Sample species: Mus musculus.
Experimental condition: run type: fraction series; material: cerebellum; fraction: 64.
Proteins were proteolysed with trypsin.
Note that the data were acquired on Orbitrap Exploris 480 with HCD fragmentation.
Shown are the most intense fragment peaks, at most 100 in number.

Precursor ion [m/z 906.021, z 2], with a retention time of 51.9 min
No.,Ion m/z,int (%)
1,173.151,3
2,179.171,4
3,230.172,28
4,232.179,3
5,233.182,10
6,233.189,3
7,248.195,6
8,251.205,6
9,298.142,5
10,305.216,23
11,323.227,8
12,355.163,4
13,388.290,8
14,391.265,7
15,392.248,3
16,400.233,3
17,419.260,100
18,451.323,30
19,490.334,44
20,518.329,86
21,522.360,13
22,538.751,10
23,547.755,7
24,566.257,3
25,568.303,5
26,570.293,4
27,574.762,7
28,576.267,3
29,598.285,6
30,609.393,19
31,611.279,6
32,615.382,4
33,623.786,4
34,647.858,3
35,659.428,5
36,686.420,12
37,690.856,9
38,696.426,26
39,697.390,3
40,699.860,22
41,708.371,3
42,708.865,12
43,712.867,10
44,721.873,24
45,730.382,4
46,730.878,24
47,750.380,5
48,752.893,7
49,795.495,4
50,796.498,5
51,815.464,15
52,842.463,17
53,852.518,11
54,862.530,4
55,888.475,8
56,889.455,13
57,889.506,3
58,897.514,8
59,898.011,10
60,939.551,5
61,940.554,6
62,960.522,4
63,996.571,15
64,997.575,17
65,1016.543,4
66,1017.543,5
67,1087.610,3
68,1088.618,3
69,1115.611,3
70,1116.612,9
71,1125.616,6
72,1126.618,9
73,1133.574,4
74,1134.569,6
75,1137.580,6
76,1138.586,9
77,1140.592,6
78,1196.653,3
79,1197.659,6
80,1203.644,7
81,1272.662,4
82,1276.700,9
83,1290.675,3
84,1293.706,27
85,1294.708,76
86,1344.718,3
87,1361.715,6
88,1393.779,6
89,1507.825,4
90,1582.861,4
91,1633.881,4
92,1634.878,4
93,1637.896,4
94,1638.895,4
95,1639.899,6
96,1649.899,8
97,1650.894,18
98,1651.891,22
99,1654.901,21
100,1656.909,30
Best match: [+304.2071]-NVPAEGSGVSSAK[+304.2071] (very strong, 99%)
Elemental formula: C65[13C]14H133N17[15N]4O26
Bonds covered: 12 of 12
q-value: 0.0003
Protein match: Alpha-1A adrenergic receptor (Adra1a, P97718)
Position in protein: 240-252
Organism: Mus musculus
Neutral mass: 1810.027 Da
Residues the ladder does not order: none
Peak annotations:
* 298.14 = int PAE
* 305.22 = tag ion
* 355.16 = int PAEG
* 391.27 = a1
* 419.26 = b1
* 451.32 = y1
* 490.33 = a2
* 518.33 = b2
* 522.36 = y2
* 609.39 = y3
* 615.38 = b3
* 686.42 = b4
* 696.43 = y4
* 795.50 = y5
* 815.46 = b5
* 852.52 = y6
* 939.55 = y7
* 940.55 = y7 isotope
* 996.57 = y8
* 997.58 = y8 isotope
* 1016.54 = b8
* 1017.54 = b8 isotope
* 1087.61 = a9
* 1088.62 = a9 isotope
* 1115.61 = b9
* 1125.62 = y9
* 1196.65 = y10
* 1293.71 = y11